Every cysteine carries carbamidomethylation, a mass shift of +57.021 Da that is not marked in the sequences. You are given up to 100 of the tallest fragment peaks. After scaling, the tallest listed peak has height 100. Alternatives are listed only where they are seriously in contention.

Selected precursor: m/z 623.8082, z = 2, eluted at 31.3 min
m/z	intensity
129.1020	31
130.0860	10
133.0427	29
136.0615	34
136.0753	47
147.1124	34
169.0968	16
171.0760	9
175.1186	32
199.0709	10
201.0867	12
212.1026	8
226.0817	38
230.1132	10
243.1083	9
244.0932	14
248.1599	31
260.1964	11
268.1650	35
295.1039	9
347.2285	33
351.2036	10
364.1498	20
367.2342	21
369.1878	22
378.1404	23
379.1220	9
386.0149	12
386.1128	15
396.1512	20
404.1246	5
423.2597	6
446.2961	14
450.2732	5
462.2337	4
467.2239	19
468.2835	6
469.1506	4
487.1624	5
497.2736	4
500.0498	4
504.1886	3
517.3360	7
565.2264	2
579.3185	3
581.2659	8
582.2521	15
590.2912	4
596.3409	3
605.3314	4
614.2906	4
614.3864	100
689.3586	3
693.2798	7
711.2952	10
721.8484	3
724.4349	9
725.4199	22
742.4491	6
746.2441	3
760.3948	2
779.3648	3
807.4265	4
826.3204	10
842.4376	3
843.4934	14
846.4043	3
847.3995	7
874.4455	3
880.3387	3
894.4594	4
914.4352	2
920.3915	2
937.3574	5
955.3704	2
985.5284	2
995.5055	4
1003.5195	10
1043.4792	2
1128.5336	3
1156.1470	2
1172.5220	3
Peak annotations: y(1) (147.1124) | y(2) (248.1599) | y(3) (347.2285) | y(4) (446.2961) | y(5) (517.3360) | y(6) (614.3864) | y(7) (742.4491) | y(8) (843.4934) | y(9) (1003.5195) | b(2) (244.0932) | b(3) (404.1246) | y(1)-H2O (129.1020) | y(1)-NH3 (130.0860) | y(7)-H2O (724.4349) | y(7)-NH3 (725.4199) | b(2)-H2O (226.0817) | b(3)-H2O (386.1128) | b(4)-H2O (487.1624) | PAV internal (268.1650) | PAVV internal (367.2342) | PAVVT internal (468.2835) | NCTQ internal (504.1886) | imm. C(cam) (133.0427)
Putative IDs:
1) ENCTQPAVVTK (99%)
Chemical formula: C51H87N15O19S
Calculated mass: 1245.6023 Da
Precursor mass error: -0.4 ppm
Explained intensity: 49%
Bond coverage: 9 of 10
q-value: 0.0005
Protein: Kinesin-like protein KIF1A (KIF1A, Q12756)
Protein positions: 1275-1285
Organism: Homo sapiens
Observed mass: 1245.602 Da
Order not shown by the fragments: E1-N2

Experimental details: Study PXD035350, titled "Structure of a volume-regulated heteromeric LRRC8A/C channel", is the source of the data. Species in the dataset: Homo sapiens and Mus musculus. The digest was prepared with trypsin. Tandem mass spectra were obtained on Orbitrap Exploris 480.